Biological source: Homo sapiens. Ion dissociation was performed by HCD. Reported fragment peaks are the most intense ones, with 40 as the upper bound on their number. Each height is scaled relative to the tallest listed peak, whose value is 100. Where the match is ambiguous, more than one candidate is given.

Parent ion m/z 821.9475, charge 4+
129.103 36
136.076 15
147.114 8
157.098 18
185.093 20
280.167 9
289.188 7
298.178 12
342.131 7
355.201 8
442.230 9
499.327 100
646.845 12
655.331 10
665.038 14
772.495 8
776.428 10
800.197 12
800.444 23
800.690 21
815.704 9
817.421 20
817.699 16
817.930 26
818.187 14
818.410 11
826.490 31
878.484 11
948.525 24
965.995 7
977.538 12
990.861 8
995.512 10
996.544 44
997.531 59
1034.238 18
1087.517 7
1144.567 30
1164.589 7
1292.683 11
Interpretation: SPLGSPDRPWAKPEDPSLLEDPKIKEIAAK
Estimated confidence: highly likely
Could also be: none close
PTMs: none
Elemental formula: C148H238N38O46
Mass error: +4.8 ppm
Intensity explained: 65%
Backbone bonds with an ion: 13 of 29
Observed mass: 3283.761 Da
Labelled peaks:
y1-H2O	129.103
y1	147.114
a2	157.098
b2	185.093
b3-H2O	280.167
y3	289.188
b3	298.178
internal-PED	342.131
b4	355.201
b5	442.230
y9 2+	499.327
b12 2+	646.845
internal-PSLLED	655.331
y18 3+	665.038
y7	772.495
prec-NH3 4+	817.699
y15 2+	826.490
y17 2+	948.525
b18 2+	965.995
y26 3+	977.538
y27 3+	996.544
y28 3+	1034.238
b21 2+	1144.567
b11	1164.589
b12	1292.683